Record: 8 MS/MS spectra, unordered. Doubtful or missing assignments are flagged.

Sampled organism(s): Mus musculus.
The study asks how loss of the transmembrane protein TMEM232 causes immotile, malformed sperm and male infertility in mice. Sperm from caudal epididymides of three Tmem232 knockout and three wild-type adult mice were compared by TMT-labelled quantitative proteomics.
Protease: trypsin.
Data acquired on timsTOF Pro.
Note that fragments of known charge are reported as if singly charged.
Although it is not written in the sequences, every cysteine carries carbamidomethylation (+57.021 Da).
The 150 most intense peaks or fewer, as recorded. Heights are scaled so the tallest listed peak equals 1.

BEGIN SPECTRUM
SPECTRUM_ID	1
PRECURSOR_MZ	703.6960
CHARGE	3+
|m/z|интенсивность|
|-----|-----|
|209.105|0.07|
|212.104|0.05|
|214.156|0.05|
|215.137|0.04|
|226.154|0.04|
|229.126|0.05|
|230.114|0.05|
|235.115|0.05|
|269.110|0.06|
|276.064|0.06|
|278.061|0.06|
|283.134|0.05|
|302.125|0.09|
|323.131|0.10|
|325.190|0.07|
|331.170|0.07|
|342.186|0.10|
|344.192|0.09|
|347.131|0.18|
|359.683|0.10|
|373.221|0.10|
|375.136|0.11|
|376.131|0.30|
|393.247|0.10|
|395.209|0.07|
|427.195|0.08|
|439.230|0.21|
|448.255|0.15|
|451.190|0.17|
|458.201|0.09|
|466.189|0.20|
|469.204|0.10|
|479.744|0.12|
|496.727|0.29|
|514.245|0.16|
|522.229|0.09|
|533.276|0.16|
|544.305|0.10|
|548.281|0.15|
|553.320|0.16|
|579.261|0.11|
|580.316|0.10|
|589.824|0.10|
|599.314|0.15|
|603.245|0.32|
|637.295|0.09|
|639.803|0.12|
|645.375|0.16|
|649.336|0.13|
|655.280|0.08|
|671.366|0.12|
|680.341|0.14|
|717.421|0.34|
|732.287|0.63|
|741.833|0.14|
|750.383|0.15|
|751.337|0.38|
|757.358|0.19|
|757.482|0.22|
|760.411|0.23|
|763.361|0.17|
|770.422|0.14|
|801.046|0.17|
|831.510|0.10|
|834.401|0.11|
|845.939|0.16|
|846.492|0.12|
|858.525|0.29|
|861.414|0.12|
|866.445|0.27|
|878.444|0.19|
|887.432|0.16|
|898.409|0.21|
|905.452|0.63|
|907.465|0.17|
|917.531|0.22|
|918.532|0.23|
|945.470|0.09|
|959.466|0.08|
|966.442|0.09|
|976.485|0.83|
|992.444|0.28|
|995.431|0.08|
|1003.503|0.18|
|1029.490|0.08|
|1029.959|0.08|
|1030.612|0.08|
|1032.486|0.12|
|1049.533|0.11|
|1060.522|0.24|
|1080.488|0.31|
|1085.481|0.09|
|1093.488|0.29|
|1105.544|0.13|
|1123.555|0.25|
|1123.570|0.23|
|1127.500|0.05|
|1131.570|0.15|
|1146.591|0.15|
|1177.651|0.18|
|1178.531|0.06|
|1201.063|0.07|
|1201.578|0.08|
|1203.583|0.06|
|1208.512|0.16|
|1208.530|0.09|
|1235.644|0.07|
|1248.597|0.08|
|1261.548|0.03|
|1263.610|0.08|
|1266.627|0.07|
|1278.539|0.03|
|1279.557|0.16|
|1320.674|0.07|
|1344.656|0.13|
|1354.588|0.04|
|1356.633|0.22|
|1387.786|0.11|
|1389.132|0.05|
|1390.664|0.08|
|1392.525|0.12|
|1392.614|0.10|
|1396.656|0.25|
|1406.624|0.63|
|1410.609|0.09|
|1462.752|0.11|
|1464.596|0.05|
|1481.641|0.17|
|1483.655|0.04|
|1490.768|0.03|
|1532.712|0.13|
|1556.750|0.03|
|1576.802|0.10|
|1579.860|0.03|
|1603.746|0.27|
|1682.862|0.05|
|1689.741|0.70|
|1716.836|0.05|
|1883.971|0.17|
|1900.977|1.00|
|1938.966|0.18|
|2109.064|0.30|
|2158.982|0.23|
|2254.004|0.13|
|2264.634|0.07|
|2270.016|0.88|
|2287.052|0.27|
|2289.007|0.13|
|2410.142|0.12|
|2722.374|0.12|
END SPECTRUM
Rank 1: AHPNLNLFAAGHDGGMIVFK (high, 99%)
Matched intensity: 15%
Protein: Coatomer subunit alpha (Copa, Q8CIE6)
Protein positions: 299-318
Protein's organism: Mus musculus
Fragment ions: 1900.977 [y18]; 2109.064 [prec]; 1603.746 [b16]; 866.445 [y8]; 1060.522 [y10]; 760.411 [b7]; 1003.503 [y9]; 1883.971 [y18-NH3]; 907.465 [b8]; 533.276 [b5]; 1131.570 [y11]; 1049.533 [b10]; 1462.752 [y14]; 1576.802 [y15]; 393.247 [y3]; 209.105 [b2]; 1716.836 [b17]

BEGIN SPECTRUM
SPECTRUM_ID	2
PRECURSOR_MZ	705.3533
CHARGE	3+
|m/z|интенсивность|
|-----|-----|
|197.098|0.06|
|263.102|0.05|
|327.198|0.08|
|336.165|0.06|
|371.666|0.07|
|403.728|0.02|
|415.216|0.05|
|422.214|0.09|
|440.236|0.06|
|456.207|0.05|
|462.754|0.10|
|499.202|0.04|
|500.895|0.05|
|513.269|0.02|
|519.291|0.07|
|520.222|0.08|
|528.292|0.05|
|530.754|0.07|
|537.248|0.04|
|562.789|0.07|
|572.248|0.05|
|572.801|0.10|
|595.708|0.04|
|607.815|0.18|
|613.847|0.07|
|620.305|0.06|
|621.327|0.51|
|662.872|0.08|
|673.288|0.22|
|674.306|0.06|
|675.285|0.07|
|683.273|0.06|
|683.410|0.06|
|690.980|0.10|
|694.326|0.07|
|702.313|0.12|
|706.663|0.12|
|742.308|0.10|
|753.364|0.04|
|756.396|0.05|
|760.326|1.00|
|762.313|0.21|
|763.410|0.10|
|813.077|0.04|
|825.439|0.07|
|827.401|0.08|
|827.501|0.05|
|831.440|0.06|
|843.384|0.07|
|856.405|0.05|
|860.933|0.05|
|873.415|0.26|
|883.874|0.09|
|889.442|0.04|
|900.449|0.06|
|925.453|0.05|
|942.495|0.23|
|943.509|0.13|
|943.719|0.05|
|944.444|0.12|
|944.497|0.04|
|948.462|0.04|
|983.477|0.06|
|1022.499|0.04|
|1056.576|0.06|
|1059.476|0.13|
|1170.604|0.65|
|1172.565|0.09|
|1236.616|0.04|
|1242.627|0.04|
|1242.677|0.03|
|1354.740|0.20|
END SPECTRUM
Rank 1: KHEFLTSVLDALSTDMVHA (high, 99%)
Matched intensity: 56%
Protein: SPARC-related modular calcium-binding protein 2 (Smoc2, Q8CD91)
Protein positions: 309-327
Protein's organism: Mus musculus
Fragment ions: 760.326 [y7]; 1170.604 [b10]; 621.327 [b11^2]; 873.415 [y8]; 942.495 [b8]; 673.288 [y6]; 1354.740 [b12]; 1059.476 [y10]; 944.444 [y9]; 742.308 [y7-H2O]; 462.754 [b8-H2O^2]; 763.410 [b14-NH3^2]; 1172.565 [y11]; 422.214 [b7^2]; 371.666 [y7-H2O^2]; 519.291 [b9-H2O^2]; 825.439 [b7-H2O]; 528.292 [b9^2]; 756.396 [b6]; 572.248 [y5]; 415.216 [internal SVLD]; 944.497 [b17^2]

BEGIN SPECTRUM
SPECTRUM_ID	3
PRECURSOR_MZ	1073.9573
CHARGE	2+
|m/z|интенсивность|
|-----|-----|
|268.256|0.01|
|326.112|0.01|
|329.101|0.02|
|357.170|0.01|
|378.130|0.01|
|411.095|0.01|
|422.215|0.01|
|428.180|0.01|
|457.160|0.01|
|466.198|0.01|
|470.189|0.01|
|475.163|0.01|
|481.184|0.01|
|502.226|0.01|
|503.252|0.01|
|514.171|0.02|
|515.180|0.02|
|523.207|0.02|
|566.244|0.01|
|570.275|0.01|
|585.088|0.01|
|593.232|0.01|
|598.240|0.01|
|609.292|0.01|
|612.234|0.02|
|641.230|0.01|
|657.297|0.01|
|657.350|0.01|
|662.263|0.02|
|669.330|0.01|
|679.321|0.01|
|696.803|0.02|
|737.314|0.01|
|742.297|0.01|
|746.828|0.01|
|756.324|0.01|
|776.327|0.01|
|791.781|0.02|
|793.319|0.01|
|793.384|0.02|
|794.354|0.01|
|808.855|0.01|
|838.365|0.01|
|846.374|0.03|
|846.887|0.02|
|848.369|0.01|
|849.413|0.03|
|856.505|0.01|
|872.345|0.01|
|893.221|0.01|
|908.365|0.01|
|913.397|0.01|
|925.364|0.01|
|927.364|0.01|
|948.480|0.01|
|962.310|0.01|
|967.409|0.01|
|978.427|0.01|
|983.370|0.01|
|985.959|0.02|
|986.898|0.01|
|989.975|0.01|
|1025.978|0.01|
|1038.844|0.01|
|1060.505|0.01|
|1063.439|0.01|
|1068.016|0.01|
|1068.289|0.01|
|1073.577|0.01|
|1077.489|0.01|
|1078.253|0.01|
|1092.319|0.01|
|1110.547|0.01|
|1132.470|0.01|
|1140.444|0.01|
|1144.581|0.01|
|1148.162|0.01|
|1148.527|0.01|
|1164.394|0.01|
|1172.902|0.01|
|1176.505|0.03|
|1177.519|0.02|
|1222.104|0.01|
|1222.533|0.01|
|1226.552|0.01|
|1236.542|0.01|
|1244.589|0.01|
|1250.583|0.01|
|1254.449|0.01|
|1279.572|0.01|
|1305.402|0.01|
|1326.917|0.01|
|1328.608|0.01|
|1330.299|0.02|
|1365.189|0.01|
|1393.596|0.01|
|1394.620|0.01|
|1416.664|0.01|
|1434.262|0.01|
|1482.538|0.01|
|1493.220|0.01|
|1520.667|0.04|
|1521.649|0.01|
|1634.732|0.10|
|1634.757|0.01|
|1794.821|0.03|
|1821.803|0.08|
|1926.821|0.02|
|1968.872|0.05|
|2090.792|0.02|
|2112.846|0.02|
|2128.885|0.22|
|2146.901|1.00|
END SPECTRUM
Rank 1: EGSSHNWQHITDQIGMFC (fairly high, 90%)
Matched intensity: 52%
Protein: Aspartate aminotransferase, mitochondrial (Got2, P05202)
Protein positions: 365-382
Protein's organism: Mus musculus
Fragment ions: 2146.901 [prec]; 1821.803 [b16]; 1968.872 [b17]; 1520.667 [b13]; 1176.505 [b10]; 696.803 [b12^2]; 514.171 [y4]; 523.207 [b9-H2O^2]; 612.234 [b6]; 326.112 [y2]; 457.160 [y3]; 808.855 [b14-NH3^2]; 1063.439 [b9]; 908.365 [b8-H2O]; 1148.527 [a10]

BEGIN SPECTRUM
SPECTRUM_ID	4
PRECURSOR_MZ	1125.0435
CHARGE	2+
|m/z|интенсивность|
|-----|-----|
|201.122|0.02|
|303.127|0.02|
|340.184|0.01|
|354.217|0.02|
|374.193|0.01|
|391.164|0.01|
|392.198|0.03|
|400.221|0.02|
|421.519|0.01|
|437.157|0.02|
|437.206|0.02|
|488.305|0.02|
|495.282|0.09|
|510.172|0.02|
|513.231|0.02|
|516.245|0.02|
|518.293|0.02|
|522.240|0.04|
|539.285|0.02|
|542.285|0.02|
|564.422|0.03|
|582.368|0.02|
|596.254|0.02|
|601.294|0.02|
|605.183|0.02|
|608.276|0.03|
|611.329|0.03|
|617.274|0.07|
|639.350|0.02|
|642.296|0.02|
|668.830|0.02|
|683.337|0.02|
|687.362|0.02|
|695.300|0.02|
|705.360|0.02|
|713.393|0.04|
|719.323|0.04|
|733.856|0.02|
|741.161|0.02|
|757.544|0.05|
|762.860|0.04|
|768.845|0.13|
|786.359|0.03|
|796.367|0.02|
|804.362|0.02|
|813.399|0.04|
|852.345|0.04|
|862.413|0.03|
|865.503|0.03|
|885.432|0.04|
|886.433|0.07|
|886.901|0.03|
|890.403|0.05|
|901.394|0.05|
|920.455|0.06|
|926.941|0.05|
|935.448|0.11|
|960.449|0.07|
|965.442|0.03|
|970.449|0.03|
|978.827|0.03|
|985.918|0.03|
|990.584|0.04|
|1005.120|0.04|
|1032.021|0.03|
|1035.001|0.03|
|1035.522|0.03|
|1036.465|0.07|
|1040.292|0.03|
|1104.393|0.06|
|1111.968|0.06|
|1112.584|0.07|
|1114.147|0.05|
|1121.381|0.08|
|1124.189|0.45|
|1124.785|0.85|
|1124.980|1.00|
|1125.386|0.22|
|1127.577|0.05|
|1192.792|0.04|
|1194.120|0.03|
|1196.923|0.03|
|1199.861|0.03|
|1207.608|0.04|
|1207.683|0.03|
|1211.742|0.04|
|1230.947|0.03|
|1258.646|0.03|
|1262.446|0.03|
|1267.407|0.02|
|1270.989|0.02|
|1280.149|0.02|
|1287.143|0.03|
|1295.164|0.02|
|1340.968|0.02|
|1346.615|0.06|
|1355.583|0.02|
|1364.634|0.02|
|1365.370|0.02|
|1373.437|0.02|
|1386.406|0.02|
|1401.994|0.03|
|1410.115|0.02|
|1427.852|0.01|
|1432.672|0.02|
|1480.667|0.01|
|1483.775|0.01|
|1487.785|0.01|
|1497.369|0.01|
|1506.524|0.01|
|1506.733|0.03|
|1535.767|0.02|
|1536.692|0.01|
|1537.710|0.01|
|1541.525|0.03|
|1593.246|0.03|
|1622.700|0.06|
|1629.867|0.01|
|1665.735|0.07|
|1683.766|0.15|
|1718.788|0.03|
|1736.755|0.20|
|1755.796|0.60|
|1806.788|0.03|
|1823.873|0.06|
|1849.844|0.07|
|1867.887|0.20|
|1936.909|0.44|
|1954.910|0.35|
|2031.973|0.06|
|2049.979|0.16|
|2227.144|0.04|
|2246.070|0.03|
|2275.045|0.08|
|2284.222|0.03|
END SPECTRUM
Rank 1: DQSPASHEIATNLGDFAISLY (high, 99%)
Matched intensity: 27%
Fragment ions: 1936.909 [b19-H2O]; 1954.910 [b19]; 1867.887 [b18]; 1736.755 [b17-H2O]; 2049.979 [b20-H2O]; 1683.766 [b16]; 768.845 [b15^2]; 495.282 [y4]; 1112.584 [y10]; 1665.735 [b16-H2O]; 1849.844 [b18-H2O]; 617.274 [b12-H2O^2]; 1036.465 [b10]; 1346.615 [b13-H2O]; 885.432 [y8]; 713.393 [y6]; 852.345 [b8]; 965.442 [b9]; 303.127 [a3]; 400.221 [internal IATN]; 1364.634 [b13]; 1536.692 [b15]; 391.164 [internal GDFA]

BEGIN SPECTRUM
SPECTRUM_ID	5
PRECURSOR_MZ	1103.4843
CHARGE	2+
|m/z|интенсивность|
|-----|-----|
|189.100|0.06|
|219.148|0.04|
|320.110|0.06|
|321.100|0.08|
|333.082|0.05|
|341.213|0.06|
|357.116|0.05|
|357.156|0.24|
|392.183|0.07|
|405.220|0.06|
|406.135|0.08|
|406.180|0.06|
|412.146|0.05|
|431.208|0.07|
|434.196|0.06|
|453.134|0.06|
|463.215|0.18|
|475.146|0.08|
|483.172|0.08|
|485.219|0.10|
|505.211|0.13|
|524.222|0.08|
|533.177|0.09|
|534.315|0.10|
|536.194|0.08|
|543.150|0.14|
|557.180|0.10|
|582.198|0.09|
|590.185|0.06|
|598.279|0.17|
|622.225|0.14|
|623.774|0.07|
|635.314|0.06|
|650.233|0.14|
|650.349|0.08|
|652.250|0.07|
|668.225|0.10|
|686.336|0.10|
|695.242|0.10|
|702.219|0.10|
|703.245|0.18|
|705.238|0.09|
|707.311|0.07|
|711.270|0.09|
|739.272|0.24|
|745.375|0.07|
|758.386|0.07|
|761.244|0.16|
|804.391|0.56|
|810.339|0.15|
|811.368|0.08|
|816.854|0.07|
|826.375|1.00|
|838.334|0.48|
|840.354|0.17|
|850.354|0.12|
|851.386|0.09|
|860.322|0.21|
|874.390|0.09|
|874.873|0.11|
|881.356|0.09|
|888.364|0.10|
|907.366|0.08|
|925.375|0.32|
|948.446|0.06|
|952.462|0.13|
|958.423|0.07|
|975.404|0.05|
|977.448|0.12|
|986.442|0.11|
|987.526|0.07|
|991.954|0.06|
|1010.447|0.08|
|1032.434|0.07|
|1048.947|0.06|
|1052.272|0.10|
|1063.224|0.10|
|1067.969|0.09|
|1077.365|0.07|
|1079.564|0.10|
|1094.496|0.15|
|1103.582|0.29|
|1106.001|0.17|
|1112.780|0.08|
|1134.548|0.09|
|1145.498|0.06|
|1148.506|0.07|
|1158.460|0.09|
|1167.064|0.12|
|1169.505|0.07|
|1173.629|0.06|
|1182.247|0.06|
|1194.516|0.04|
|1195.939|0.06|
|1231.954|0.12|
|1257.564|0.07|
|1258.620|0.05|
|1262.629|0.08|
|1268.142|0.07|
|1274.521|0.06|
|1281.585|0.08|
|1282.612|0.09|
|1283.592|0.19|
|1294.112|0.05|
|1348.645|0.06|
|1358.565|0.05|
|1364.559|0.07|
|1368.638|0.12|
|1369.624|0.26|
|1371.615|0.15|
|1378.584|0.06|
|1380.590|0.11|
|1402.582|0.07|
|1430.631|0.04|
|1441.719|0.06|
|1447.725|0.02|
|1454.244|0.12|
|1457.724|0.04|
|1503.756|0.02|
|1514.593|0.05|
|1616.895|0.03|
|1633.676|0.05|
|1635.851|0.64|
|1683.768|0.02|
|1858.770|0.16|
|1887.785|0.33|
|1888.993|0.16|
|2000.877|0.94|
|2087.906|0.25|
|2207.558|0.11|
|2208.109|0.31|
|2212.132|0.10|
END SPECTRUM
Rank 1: unassigned

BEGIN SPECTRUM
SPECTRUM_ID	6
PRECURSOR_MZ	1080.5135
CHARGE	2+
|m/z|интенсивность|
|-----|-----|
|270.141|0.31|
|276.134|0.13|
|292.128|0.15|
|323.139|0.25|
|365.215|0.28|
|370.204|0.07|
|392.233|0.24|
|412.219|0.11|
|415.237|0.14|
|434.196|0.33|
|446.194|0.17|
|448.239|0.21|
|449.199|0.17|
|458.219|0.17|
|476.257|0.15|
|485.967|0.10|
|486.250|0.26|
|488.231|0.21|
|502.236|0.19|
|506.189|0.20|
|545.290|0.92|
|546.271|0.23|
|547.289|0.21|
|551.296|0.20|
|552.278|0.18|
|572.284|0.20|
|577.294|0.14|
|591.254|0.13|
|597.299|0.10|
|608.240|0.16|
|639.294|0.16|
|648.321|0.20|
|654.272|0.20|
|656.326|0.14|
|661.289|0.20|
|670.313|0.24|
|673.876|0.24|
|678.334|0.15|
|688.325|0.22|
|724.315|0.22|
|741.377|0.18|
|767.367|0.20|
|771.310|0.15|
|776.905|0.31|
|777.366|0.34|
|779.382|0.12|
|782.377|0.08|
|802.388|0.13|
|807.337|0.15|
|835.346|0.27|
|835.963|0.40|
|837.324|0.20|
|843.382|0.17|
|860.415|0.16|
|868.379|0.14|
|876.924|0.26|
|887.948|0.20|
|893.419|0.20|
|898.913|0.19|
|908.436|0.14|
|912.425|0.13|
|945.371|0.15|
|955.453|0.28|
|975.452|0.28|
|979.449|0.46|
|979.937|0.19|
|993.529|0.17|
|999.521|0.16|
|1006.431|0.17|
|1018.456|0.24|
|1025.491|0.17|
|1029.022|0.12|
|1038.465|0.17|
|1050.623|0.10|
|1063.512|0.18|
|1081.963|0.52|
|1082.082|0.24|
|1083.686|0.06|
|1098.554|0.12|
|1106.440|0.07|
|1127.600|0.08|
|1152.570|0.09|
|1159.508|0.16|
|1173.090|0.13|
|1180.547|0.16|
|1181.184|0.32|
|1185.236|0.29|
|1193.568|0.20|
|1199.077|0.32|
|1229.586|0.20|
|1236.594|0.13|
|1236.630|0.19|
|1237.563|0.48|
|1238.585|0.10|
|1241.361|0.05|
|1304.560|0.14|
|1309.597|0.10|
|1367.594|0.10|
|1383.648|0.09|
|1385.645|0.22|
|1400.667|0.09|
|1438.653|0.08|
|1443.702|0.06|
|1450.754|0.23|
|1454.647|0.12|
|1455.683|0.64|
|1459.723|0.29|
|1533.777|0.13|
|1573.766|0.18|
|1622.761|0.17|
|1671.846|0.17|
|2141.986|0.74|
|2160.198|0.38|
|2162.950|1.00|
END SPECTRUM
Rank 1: no reliable match

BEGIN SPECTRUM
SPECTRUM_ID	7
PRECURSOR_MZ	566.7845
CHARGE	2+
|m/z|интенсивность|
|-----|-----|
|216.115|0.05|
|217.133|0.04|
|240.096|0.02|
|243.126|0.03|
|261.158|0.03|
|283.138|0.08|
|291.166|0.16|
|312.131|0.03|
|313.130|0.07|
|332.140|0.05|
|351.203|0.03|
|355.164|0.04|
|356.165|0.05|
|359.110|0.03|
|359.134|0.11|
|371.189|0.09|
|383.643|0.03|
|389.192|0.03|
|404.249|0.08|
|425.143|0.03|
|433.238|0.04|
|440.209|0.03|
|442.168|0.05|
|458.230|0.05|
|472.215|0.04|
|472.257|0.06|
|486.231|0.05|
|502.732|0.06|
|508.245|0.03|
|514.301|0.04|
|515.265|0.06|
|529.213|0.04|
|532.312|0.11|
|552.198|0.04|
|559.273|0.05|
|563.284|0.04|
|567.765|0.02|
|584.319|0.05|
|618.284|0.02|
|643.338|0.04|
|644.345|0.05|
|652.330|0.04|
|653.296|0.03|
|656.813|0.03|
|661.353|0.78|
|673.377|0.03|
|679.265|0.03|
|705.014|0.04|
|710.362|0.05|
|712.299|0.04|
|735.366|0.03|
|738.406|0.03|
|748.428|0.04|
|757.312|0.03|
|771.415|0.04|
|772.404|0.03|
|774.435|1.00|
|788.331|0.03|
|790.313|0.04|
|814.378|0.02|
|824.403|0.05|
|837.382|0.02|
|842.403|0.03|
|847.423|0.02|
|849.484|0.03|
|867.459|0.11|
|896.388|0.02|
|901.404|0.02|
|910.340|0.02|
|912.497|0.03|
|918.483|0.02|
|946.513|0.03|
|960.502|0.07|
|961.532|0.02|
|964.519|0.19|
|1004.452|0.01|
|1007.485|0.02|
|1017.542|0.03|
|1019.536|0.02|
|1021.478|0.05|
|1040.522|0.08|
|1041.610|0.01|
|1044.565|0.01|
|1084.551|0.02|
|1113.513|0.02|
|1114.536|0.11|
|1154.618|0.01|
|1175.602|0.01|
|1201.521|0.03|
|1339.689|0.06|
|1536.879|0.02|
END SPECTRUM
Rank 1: N(+0.98)GWLEQISGK (high, 98%)
Matched intensity: 49%
Protein: Heterochromatin protein 1-binding protein 3 (Hp1bp3, Q3TEA8)
Protein positions: 394-403
Protein's organism: Mus musculus
Fragment ions: 774.435 [y7]; 661.353 [y6]; 291.166 [y3]; 359.134 [b3]; 532.312 [y5]; 371.189 [internal LEQ]; 404.249 [y4]; 960.502 [y8]; 472.257 [y8-NH3^2]; 824.403 [b7-H2O]; 486.231 [internal GWLE]; 514.301 [y5-H2O]; 712.299 [b6-NH3]; 643.338 [y6-H2O]; 472.215 [b4]; 1017.542 [y9]; 842.403 [b7]

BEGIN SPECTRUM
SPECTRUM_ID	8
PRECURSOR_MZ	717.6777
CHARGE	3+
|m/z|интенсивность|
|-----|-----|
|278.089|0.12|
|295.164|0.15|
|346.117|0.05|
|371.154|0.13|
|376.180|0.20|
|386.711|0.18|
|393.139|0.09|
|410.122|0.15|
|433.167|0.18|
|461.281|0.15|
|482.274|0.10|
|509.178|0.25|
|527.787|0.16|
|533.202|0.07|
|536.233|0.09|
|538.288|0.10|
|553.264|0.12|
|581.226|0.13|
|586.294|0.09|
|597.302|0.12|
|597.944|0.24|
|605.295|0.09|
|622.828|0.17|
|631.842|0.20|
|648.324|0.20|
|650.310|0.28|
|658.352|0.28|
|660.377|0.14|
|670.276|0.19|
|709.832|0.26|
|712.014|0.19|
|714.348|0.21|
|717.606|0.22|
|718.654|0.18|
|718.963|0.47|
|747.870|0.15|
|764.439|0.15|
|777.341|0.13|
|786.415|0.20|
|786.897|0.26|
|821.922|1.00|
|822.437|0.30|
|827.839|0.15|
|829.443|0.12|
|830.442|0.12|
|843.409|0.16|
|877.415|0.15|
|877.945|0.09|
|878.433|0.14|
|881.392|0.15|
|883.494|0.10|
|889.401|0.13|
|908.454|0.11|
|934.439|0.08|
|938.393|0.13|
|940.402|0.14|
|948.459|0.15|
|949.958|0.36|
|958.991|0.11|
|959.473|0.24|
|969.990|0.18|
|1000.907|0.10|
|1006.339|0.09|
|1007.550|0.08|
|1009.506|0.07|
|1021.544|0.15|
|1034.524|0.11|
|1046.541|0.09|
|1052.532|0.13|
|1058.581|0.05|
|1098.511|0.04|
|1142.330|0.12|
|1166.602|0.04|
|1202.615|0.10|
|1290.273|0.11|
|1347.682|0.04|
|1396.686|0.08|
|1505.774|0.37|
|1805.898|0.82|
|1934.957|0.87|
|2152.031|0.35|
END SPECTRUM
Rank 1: SEEYAEQLHVQLADKDLY (medium, 70%)
Fragment ions: 821.922 [y14^2]; 1934.957 [y16]; 1805.898 [y15]; 509.178 [b4]; 959.473 [y16-NH3^2]; 714.348 [b12^2]; 786.415 [y13^2]; 712.014 [prec-NH3^3]; 295.164 [y2]; 948.459 [y8-NH3]; 958.991 [y16-H2O^2]; 538.288 [y4]; 1046.541 [y9-H2O]